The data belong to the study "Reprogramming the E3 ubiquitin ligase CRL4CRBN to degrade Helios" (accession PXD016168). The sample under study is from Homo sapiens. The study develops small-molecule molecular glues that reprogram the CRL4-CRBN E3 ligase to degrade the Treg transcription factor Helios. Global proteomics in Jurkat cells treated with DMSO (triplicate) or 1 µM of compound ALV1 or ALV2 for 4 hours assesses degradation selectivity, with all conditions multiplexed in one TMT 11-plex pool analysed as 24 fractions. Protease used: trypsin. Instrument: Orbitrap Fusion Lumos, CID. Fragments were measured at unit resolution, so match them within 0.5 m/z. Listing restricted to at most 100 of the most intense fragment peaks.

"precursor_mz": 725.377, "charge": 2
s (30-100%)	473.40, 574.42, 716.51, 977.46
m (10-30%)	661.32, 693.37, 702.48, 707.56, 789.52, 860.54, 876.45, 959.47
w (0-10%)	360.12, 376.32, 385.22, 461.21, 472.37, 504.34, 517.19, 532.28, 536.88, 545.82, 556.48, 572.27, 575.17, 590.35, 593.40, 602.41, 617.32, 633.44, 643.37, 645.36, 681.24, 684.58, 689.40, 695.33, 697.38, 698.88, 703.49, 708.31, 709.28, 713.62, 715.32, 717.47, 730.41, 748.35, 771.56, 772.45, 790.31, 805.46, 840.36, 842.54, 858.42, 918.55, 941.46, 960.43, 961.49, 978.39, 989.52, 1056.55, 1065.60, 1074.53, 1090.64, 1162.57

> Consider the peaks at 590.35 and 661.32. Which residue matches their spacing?
Gap 70.97: alanine (A), residue mass 71.04.

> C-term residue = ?
Lysine [K].

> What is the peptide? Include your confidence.
#1 DMITEASQTPK[TMT6plex] (confidence 99%)

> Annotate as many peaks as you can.
376.32 [y1], 473.40 [y2], 574.42 [y3], 702.48 [y4], 789.52 [y5], 860.54 [y6], 989.52 [y7], 1090.64 [y8], 545.82 [y8²⁺], 602.41 [y9²⁺], 360.12 [b3], 590.35 [b5], 661.32 [b6], 748.35 [b7], 876.45 [b8], 977.46 [b9], 1074.53 [b10], 572.27 [b5-H2O], 643.37 [b6-H2O], 730.41 [b7-H2O], 858.42 [b8-H2O], 959.47 [b9-H2O], 716.51 [precursor-H2O²⁺], 703.49 [y4 iso1], 978.39 [b9 iso1]

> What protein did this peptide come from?
Large ribosomal subunit protein mL62 (MRPL58, Q14197), residues 156 to 166.